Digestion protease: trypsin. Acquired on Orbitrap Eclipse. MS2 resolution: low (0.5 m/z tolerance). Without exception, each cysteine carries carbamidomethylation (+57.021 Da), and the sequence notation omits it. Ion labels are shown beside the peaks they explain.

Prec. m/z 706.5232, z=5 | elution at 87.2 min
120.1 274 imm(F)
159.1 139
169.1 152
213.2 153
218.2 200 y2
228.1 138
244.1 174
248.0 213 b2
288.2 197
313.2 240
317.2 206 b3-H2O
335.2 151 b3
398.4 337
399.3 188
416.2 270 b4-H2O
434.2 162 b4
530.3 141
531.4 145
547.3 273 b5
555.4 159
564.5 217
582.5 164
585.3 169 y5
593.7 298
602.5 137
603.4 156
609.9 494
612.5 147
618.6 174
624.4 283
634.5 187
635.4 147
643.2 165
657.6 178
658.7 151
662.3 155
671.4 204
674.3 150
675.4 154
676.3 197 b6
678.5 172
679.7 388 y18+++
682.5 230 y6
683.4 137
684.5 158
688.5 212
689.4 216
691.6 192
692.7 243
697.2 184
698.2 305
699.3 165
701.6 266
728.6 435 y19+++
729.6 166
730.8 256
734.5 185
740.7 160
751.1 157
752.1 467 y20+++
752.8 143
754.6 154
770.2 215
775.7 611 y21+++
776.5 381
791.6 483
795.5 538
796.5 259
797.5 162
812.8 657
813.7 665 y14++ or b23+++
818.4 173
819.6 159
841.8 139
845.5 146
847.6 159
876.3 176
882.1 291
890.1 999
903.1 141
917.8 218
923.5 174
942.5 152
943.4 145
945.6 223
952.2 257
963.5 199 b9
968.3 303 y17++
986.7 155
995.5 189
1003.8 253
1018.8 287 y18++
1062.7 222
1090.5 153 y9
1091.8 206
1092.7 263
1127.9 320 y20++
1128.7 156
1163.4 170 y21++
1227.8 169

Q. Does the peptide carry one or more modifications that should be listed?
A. Yes. Modification entry: oxidation on M26.

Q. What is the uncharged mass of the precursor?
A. Applying (m/z − 1.00728) × 5 yields 3527.580 Da.

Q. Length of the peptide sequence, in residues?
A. 32 residues in total.

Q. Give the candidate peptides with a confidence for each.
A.
#1 SCSVIEDDGLQAAFTTAHELGHVFNM[Oxidation]PHDDAK	0.99